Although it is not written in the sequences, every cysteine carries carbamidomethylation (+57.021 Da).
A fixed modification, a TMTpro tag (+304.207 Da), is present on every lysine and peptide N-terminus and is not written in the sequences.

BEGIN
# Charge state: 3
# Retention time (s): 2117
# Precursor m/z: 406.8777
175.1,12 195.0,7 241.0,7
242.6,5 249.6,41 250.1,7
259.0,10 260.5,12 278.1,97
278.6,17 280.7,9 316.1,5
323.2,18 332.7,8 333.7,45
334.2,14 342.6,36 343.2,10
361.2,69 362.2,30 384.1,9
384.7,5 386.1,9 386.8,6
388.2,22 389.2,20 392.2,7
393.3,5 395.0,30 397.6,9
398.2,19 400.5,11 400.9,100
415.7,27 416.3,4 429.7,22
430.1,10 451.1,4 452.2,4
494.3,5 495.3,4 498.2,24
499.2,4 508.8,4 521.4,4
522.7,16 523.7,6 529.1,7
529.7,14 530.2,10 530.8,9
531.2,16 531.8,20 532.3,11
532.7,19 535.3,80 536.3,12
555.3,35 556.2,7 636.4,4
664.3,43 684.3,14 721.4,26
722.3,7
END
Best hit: TEEGHWR, 99%
Mods: only the fixed ones
Calculated monoisotopic mass: 1217.6114 Da
Protein: Aminoglycoside phosphotransferase domain-containing protein (KY5_1334c, A0A291Q418)
Protein positions: 198-204
Organism: Streptomyces formicae
Observed mass: 1217.611 Da
Fragment ions: 175.1 is y(1), 249.6 is y(3)^2, 278.1 is y(4)^2, 342.6 is y(5)^2, 361.2 is y(2), 400.9 is parent-H2O^3, 429.7 is b(5)^2, 498.2 is y(3), 499.2 is y(3) isotope, 522.7 is b(6)^2, 535.3 is b(2), 536.3 is b(2) isotope, 555.3 is y(4), 556.2 is y(4) isotope, 636.4 is a(3), 664.3 is b(3), 684.3 is y(5), 721.4 is b(4), 722.3 is b(4) isotope

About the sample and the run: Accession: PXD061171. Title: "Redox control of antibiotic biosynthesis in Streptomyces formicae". Species sampled: Streptomyces formicae. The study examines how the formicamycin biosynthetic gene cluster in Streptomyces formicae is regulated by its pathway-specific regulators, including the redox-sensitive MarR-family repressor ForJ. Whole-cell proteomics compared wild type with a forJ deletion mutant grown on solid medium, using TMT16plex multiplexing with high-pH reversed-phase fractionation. Cleaved with trypsin. Fragment spectra were generated by CID and measured on Orbitrap Eclipse. Fragment tolerance: 0.5 m/z.